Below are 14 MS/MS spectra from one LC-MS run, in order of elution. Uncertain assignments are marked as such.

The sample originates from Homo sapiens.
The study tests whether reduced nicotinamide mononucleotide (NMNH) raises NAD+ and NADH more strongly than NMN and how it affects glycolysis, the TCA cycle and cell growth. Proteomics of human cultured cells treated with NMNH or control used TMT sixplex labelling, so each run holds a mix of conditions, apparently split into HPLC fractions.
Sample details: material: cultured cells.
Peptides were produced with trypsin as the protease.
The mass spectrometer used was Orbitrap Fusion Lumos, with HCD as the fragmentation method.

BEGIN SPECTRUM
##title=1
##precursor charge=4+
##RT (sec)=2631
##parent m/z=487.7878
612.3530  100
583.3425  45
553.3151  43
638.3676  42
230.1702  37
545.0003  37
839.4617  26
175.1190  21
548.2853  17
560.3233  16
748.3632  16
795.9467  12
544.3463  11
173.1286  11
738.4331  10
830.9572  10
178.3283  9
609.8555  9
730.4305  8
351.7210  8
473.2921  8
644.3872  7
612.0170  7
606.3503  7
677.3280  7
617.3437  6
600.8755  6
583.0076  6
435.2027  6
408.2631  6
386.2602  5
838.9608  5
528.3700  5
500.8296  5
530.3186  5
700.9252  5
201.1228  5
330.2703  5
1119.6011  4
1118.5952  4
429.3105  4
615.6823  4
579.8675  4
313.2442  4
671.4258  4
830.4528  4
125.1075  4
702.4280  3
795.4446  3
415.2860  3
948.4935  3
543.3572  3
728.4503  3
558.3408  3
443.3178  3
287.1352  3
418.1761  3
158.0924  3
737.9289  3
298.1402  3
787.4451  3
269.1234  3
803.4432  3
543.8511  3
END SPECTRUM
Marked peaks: {"y1+": 175.12, "y3+": 435.20, "y4+": 548.29, "y5+": 677.33, "y6+": 748.36, "y7++": 553.32, "y8++": 609.86, "y9++": 638.37, "y10+++": 545.00, "y11+++": 583.34, "y12+++": 612.35, "b2+": 201.12, "b5+": 730.43, "b9++": 700.93, "y1-NH3+": 158.09, "y2-NH3+": 287.14, "y3-NH3+": 418.18, "b3-H2O+": 298.14, "a2+": 173.13, "internal K[TMT6plex]G": 415.29, "internal DK[TMT6plex]": 473.29, "internal K[TMT6plex]GL": 528.37, "internal K[TMT6plex]AE": 558.34, "internal SDK[TMT6plex]": 560.32, "internal SDK[TMT6plex]G": 617.34, "internal LK[TMT6plex]AE": 671.43, "tag ion": 230.17}
Best match: LSDK[TMT6plex]GLK[TMT6plex]AELMER
Probability correct: 99%
Next best: none close
Mods: a TMT 6/10/11-plex tag on K4 and a TMT 6/10/11-plex tag on K7

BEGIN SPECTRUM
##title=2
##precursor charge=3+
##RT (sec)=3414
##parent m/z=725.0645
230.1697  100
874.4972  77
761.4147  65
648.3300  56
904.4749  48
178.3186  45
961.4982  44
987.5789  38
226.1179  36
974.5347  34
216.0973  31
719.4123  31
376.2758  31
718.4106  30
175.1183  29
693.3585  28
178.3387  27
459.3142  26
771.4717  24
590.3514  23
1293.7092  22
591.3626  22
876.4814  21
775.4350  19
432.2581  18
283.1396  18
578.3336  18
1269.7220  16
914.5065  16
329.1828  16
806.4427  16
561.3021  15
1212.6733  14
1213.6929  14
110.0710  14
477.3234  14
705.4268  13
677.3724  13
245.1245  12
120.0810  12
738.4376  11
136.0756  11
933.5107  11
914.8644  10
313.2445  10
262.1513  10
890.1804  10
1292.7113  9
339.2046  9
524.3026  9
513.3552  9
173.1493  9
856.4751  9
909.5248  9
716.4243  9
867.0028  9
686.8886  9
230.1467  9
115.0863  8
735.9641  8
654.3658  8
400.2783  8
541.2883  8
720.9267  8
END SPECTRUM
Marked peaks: {"y1+": 175.12, "y2+": 262.15, "y4+": 432.26, "y5+": 561.30, "y6+": 648.33, "y7+": 761.41, "y8+": 874.50, "y9+": 987.58, "y11+": 1212.67, "y12+": 1269.72, "b2+": 459.31, "b3+": 590.35, "b4+": 718.41, "b5+": 775.44, "b6+": 904.47, "b7+": 961.50, "y2-NH3+": 245.12, "y8-H2O+": 856.48, "a6+": 876.48, "internal PQ": 226.12, "internal GPQ": 283.14, "internal PQL": 339.20, "tag ion": 230.17}
Best match: K[TMT6plex]TMQGEGPQLLLSEAVSR
Probability correct: 99%
Next best: none close
Mods: a TMT 6/10/11-plex tag on K1

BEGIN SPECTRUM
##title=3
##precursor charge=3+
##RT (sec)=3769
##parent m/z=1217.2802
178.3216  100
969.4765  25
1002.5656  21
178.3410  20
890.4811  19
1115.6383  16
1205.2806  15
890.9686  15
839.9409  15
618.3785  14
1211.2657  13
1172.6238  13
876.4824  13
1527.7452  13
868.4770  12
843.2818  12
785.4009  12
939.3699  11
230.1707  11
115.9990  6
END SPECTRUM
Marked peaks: {"y7+": 785.40, "y9+": 969.48, "y15+": 1527.75, "b3+": 618.38, "b7+": 1002.57, "b8+": 1115.64, "b15++": 839.94, "b16++": 890.48, "precursor-NH3+++": 1211.27, "tag ion": 230.17}
Best match: [TMT6plex]-QFIAAQNLGPASGHGTPASSPSSSSLPSPMSPTPR selected as M+1
Probability correct: 60%
Next best: none of these (40%)

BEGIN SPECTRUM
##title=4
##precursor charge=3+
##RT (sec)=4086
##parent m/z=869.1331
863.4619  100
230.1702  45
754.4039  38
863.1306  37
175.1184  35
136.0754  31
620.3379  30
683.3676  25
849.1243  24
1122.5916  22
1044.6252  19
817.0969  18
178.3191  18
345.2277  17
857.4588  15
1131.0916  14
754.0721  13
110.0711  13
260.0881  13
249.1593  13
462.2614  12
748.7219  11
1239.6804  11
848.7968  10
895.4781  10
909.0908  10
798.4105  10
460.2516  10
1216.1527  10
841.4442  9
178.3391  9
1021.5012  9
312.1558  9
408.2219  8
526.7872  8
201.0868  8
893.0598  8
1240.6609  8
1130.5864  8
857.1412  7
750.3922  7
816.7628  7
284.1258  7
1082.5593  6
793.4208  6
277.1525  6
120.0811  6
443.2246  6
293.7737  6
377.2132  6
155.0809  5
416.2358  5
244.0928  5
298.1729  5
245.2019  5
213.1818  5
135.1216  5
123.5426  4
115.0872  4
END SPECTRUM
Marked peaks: {"y1+": 175.12, "y3+": 345.23, "y4+": 460.25, "y6++": 377.21, "y8++": 462.26, "y9++": 526.79, "y12++": 683.37, "y16++": 895.48, "y20+++": 754.07, "b2+": 416.24, "b5++": 408.22, "b9+": 1239.68, "b9++": 620.34, "b13++": 841.44, "b18++": 1130.59, "y4-NH3+": 443.22, "y7-NH3+": 793.42, "b5-NH3+": 798.41, "precursor-NH3+++": 863.13, "internal PVD": 312.16, "imm. H": 110.07, "tag ion": 230.17, "y20+++ isotope": 754.40, "precursor-NH3+++ isotope": 863.46, "b18++ isotope": 1131.09}
Best match: [TMT6plex]-DAWGRLPVDLAEELGHRDVAR selected as M+1
Probability correct: 90%
Next best: none close
Mods: a TMT 6/10/11-plex tag on the N-terminus

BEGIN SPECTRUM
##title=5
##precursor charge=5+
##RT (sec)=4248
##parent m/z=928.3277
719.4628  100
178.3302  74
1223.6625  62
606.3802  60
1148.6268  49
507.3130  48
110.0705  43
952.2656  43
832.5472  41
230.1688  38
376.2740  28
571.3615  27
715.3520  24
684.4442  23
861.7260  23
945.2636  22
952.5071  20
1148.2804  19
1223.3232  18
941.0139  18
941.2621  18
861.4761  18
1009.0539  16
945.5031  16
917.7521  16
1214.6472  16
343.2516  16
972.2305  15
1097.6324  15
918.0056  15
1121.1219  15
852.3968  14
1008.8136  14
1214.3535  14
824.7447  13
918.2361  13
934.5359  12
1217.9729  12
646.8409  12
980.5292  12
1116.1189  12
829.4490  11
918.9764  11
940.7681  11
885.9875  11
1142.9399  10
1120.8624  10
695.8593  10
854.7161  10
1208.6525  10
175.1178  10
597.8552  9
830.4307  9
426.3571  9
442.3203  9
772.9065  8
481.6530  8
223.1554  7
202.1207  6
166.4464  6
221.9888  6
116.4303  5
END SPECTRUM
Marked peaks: {"y1+": 376.27, "y2+": 507.31, "y3+": 606.38, "y4+": 719.46, "y5+": 832.55, "y8++": 597.86, "b1+": 343.25, "b2+": 442.32, "b3+": 571.36, "b4+": 684.44, "b19+++": 972.23, "b26+++": 1223.32, "imm. H": 110.07, "tag ion": 230.17, "b26+++ isotope": 1223.66}
Best match: [TMT6plex]-IVEIPFNSTNK[TMT6plex]YQLSIHK[TMT6plex]NPNTSEPQHLLVMK[TMT6plex] selected as M+1
Probability correct: 85%
Next best: none of these (15%)
Mods: a TMT 6/10/11-plex tag on the N-terminus, a TMT 6/10/11-plex tag on K11, a TMT 6/10/11-plex tag on K18 and a TMT 6/10/11-plex tag on K32

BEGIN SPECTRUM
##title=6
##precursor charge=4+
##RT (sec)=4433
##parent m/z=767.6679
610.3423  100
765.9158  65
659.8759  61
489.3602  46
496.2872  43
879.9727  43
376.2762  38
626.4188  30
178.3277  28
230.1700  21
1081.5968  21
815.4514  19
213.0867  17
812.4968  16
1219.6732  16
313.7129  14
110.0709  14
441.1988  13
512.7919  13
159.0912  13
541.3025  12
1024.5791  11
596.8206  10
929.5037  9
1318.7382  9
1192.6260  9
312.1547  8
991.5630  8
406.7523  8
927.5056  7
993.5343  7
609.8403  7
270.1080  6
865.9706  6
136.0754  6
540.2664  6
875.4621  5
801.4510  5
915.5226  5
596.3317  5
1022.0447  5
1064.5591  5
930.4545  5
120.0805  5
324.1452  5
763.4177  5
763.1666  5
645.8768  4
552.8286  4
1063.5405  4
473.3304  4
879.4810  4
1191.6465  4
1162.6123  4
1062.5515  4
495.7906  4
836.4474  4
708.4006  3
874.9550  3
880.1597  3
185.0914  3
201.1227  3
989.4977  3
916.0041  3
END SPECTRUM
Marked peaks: {"y1+": 376.28, "y2+": 489.36, "y3+": 626.42, "y3++": 313.71, "y4+": 812.50, "y4++": 406.75, "y6+": 1024.58, "y6++": 512.79, "y7+": 1081.60, "y7++": 541.30, "y13++": 874.96, "b5+": 991.56, "b5++": 496.29, "b6++": 552.83, "b7+": 1219.67, "b7++": 610.34, "b8+": 1318.74, "b8++": 659.88, "b9++": 708.40, "b10++": 765.92, "b11++": 815.45, "b12++": 879.97, "b13++": 929.50, "b14++": 993.53, "b15++": 1022.04, "y8-H2O+": 1191.65, "y8-NH3+": 1192.63, "y8-H2O++": 596.33, "y8-NH3++": 596.82, "precursor-NH3++++": 763.17, "internal PD-CO": 185.09, "internal PD": 213.09, "internal GPD": 270.11, "internal DVP": 312.15, "internal WH": 324.15, "internal PDVE": 441.20, "internal PDVEV": 540.27, "imm. H": 110.07, "imm. W": 159.09, "tag ion": 230.17, "precursor-NH3++++ isotope": 763.42, "y13++ isotope": 875.46}
Best match: [TMT6plex]-SAK[TMT6plex]MDIDVPDVEVQGPDWHLK[TMT6plex] selected as M+1
Probability correct: 99%
Next best: none close
Mods: a TMT 6/10/11-plex tag on the N-terminus, a TMT 6/10/11-plex tag on K3 and a TMT 6/10/11-plex tag on K21

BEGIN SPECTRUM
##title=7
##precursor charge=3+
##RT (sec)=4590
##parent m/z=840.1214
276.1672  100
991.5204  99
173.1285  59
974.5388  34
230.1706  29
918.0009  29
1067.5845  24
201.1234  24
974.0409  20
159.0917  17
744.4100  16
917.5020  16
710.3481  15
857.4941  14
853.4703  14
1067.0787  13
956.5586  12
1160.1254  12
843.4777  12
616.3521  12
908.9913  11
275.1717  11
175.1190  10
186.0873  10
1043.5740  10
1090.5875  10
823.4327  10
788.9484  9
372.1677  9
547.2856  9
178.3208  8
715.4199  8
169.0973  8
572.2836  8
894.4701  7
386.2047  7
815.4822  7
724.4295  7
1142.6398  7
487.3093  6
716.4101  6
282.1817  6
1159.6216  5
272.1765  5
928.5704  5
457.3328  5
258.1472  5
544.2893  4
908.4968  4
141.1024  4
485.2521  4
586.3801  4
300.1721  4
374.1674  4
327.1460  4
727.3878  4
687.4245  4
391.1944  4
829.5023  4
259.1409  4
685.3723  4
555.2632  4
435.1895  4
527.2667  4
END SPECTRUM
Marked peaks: {"y1+": 175.12, "y2+": 276.17, "y3+": 391.19, "y5+": 547.29, "y6+": 710.35, "y7+": 823.43, "y8+": 894.47, "y9+": 991.52, "y10+": 1090.59, "y11++": 724.43, "y12++": 788.95, "y13++": 853.47, "y14++": 917.50, "y15++": 974.04, "y16++": 1067.08, "y18++": 1159.62, "b2+": 201.12, "b3+": 258.15, "b4+": 386.20, "b5+": 572.28, "b6+": 685.37, "y2-NH3+": 259.14, "y3-NH3+": 374.17, "y11-H2O++": 715.42, "y14-H2O++": 908.50, "y14-NH3++": 908.99, "b5-NH3+": 555.26, "a2+": 173.13, "a5+": 544.29, "internal PA-CO": 141.10, "internal PA": 169.10, "internal GQ": 186.09, "internal WL-CO": 272.18, "internal PAI": 282.18, "internal WL": 300.17, "internal GQW": 372.17, "internal YGVD": 435.19, "internal K[TMT6plex]V": 457.33, "internal LGQW": 485.25, "internal EK[TMT6plex]": 487.31, "internal EK[TMT6plex]V": 586.38, "internal EEK[TMT6plex]": 616.35, "internal QEEK[TMT6plex]": 744.41, "imm. W": 159.09, "tag ion": 230.17, "y14++ isotope": 918.00, "y15++ isotope": 974.54, "y16++ isotope": 1067.58, "y18++ isotope": 1160.13}
Best match: SLGQWLQEEK[TMT6plex]VPAIYGVDTR
Probability correct: 99%
Next best: none close
Mods: a TMT 6/10/11-plex tag on K10

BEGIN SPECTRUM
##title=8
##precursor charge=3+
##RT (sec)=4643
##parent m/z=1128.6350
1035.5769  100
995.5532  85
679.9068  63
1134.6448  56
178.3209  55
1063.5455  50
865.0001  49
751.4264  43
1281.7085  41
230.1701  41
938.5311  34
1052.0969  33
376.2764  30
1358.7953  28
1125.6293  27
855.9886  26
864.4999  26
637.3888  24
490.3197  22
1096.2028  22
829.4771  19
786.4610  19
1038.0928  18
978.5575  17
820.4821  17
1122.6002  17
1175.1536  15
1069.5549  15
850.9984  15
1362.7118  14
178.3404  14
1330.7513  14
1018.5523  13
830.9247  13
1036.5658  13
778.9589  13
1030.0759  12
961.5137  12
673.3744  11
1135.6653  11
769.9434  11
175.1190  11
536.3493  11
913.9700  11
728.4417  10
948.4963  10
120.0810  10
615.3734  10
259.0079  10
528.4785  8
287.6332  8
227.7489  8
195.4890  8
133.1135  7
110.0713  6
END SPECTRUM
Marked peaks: {"y1+": 376.28, "y2+": 490.32, "y3+": 637.39, "y4+": 751.43, "y5+": 864.50, "y6+": 978.56, "y7+": 1035.58, "y8+": 1134.64, "y9+": 1281.71, "b5++": 536.35, "b7++": 615.37, "b8+": 1358.80, "b8++": 679.91, "b9++": 728.44, "b10++": 778.96, "b11++": 829.48, "b12++": 865.00, "b13++": 938.53, "b14++": 995.55, "b15++": 1052.10, "b16++": 1125.63, "b17++": 1175.15, "y6-NH3+": 961.51, "y7-NH3+": 1018.55, "y17-NH3++": 1069.55, "b10-H2O++": 769.94, "b11-H2O++": 820.48, "b12-H2O++": 855.99, "imm. F": 120.08, "tag ion": 230.17}
Best match: K[TMT6plex]QK[TMT6plex]VEGTEPTTAFNLFVGNLNFNK[TMT6plex]
Probability correct: 90%
Next best: [TMT6plex]-KQK[TMT6plex]VEGTEPTTAFNLFVGNLNFNK[TMT6plex] (10%)
Too few site-determining ions to place the modification firmly.
Mods: a TMT 6/10/11-plex tag on K1, a TMT 6/10/11-plex tag on K3 and a TMT 6/10/11-plex tag on K24

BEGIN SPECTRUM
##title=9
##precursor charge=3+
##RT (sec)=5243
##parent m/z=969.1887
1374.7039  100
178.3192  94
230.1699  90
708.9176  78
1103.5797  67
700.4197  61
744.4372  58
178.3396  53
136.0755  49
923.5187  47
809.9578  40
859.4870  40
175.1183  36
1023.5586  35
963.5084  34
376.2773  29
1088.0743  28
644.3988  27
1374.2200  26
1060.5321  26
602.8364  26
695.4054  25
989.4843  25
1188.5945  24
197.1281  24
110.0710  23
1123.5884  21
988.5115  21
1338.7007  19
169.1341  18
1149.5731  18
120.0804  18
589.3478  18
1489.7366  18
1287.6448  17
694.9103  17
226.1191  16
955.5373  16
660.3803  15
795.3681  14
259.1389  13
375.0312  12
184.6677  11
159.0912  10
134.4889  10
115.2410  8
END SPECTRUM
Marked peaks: {"y1+": 175.12, "y6+": 660.38, "y9+": 989.48, "y10+": 1060.53, "y11+": 1188.59, "y12+": 1287.64, "y14+": 1489.74, "y16++": 988.51, "y18++": 1103.58, "b4+": 700.42, "b7++": 644.40, "b8++": 708.92, "b9++": 744.44, "b10++": 809.96, "b11++": 859.49, "b12++": 923.52, "b14++": 1023.56, "b15++": 1088.07, "b16++": 1123.59, "y2-NH3+": 259.14, "precursor-NH3+++": 963.51, "tag ion": 230.17}
Best match: [TMT6plex]-KNLDVMK[TMT6plex]EAMVQAEEAAAEITR
Probability correct: 98%
Next best: none close
Mods: a TMT 6/10/11-plex tag on the N-terminus and a TMT 6/10/11-plex tag on K7

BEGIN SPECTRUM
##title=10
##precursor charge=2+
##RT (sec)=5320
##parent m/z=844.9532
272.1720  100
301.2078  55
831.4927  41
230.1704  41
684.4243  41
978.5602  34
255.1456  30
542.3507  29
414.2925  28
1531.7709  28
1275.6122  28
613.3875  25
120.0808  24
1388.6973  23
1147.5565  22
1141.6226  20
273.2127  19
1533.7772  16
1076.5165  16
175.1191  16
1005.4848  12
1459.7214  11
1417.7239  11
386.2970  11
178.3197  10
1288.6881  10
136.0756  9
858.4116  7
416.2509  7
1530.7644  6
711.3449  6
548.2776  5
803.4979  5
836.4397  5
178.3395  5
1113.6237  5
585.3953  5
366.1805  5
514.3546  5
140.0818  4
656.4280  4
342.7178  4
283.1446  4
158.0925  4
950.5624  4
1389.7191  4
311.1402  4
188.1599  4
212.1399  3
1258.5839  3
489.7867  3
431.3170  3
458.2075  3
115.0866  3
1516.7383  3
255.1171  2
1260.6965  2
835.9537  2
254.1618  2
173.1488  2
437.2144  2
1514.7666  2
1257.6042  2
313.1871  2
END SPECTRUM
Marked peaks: {"y1+": 175.12, "y2+": 272.17, "b11+": 1288.69, "b12+": 1417.72, "b13+": 1514.77, "y1-NH3+": 158.09, "y2-H2O+": 254.16, "y2-NH3+": 255.15, "a11+": 1260.70, "precursor-H2O++": 835.95, "precursor-NH3++": 836.44}
Best match: LQRIC[Carbamidomethyl]NHPGLVEPR
Probability correct: 20%
Next best: [TMT6plex]-SPYRRPGMGWPR (10%); none of these (70%)
Different peptides fit this precursor.

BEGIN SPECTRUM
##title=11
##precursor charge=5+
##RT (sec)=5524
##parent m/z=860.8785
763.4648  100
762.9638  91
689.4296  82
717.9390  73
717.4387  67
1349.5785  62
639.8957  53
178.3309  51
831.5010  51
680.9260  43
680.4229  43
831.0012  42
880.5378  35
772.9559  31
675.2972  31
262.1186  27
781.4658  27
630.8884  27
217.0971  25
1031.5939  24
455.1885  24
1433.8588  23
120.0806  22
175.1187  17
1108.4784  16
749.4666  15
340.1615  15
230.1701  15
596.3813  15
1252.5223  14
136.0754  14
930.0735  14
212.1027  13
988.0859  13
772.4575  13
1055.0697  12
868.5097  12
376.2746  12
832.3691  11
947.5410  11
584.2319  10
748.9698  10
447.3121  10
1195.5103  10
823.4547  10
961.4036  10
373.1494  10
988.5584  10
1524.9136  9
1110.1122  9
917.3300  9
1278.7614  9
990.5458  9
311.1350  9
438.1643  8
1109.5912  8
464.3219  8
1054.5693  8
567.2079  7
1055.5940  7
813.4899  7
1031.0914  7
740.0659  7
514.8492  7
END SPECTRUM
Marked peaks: {"y1+": 175.12, "y10+": 1433.86, "y10++": 717.44, "y11++": 781.47, "y12++": 831.00, "y13++": 880.54, "y14++": 930.07, "y16++": 1031.09, "b4++": 464.32, "b5++": 514.85, "b6++": 596.38, "b7+": 1278.76, "b7++": 639.90, "b8++": 689.43, "b9+": 1524.91, "b9++": 762.96, "b11++": 868.51, "b14++": 1054.57, "y11-H2O++": 772.46, "y11-NH3++": 772.96, "b7-H2O++": 630.89, "b8-H2O++": 680.42, "b8-NH3++": 680.93, "internal PN": 212.10, "internal PNQ": 340.16, "internal PNQD": 455.19, "internal PNQDE": 584.23, "imm. F": 120.08, "imm. Y": 136.08, "tag ion": 230.17, "y10++ isotope": 717.94, "b9++ isotope": 763.46, "y12++ isotope": 831.50, "y16++ isotope": 1031.59, "b14++ isotope": 1055.07}
Best match: [TMT6plex]-K[TMT6plex]LVQTYSVFPNQDEMSDVVVQPYNSLLTLK[TMT6plex]R selected as M+1
Probability correct: 80%
Next best: [TMT6plex]-K[TMT6plex]LVQTYSVFPNQ[Deamidated]DEMSDVVVQPYNSLLTLK[TMT6plex]R (10%); [TMT6plex]-K[TMT6plex]LVQTYSVFPN[Deamidated]QDEMSDVVVQPYNSLLTLK[TMT6plex]R (5%)
The extra dalton could be deamidation or an isotope peak.

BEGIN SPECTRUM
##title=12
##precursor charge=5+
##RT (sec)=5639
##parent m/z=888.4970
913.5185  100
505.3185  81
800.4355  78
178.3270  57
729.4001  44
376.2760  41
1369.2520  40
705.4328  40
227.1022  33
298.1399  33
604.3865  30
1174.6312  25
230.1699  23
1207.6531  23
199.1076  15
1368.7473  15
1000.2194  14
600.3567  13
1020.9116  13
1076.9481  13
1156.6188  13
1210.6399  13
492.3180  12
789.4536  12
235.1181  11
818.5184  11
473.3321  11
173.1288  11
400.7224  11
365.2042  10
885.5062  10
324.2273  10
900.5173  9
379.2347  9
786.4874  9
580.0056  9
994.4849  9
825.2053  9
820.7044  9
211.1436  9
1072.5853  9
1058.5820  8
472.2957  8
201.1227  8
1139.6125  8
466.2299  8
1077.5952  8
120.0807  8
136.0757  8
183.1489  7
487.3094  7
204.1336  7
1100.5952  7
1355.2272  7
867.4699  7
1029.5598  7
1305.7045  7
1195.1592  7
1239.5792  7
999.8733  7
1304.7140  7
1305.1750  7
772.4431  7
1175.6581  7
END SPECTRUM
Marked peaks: {"y1+": 376.28, "y2+": 505.32, "y3+": 604.39, "y4+": 705.43, "y5+": 818.52, "y17++": 1058.58, "y20++": 1195.16, "y23++": 1368.75, "y31+++": 1175.66, "b2+": 472.30, "b3+": 600.36, "b4+": 729.40, "b5+": 800.44, "b6+": 913.52, "b8+": 1139.61, "b9+": 1210.64, "y2-H2O+": 487.31, "y18-NH3++": 1100.60, "a5+": 772.44, "internal SL-CO": 173.13, "internal LP-CO": 183.15, "internal PE-CO": 199.11, "internal SL": 201.12, "internal LP": 211.14, "internal PE": 227.10, "internal PH": 235.12, "internal PEA": 298.14, "internal PLL": 324.23, "internal PAPL": 379.23, "internal PEAPA": 466.23, "internal PAPLL": 492.32, "tag ion": 230.17, "y23++ isotope": 1369.25}
Best match: [TMT6plex]-ELQEALPEAPAPLLPHITATSLLGTREPDTEVITVEK[TMT6plex] selected as M+1
Probability correct: 90%
Next best: none close
Mods: a TMT 6/10/11-plex tag on the N-terminus and a TMT 6/10/11-plex tag on K37

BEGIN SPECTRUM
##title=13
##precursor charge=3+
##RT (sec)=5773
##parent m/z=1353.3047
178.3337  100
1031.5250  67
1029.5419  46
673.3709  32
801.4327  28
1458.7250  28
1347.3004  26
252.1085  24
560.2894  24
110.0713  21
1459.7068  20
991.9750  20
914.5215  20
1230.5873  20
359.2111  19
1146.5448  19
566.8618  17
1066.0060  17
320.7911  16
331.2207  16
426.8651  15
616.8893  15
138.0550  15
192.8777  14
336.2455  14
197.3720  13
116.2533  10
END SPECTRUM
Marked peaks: {"y8+": 1031.53, "y9+": 1146.54, "b1+": 359.21, "b4+": 560.29, "b5+": 673.37, "b7+": 801.43, "b8+": 914.52, "b9+": 1029.54, "b13+": 1458.73, "b17++": 991.98, "y10-NH3+": 1230.59, "a1+": 331.22, "internal HN": 252.11, "imm. H": 110.07}
Best match: [TMT6plex]-EGSGIGAIDSNLDWSHNFTNMLGYTDHQFTELTR selected as M+2
Probability correct: 70%
Next best: [TMT6plex]-EGSGIGAIDSNLDWSHNFTN[Deamidated]MLGYTDHQFTELTR selected as M+1 (10%); none of these (20%)
The extra dalton could be deamidation or an isotope peak.

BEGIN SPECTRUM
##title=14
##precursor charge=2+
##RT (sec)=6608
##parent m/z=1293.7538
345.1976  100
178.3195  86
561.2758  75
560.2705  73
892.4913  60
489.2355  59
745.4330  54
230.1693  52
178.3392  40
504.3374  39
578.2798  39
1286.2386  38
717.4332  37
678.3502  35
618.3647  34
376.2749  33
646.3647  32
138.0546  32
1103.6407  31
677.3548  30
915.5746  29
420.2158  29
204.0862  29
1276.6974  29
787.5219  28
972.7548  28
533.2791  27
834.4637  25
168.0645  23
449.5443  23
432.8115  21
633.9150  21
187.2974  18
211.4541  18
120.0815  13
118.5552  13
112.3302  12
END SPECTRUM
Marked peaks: {"y1+": 376.27, "y3+": 504.34, "y6+": 787.52, "y7+": 915.57, "b1+": 345.20, "b3+": 533.28, "b4+": 646.36, "b5+": 745.43, "b6+": 892.49, "a4+": 618.36, "a5+": 717.43, "imm. F": 120.08, "tag ion": 230.17}
Best match: [TMT6plex]-N[Deamidated]STIVFPLPIDMLQGIIGAK[TMT6plex]
Probability correct: 90%
Next best: none close
Mods: a TMT 6/10/11-plex tag on the N-terminus, deamidation on N1 and a TMT 6/10/11-plex tag on K20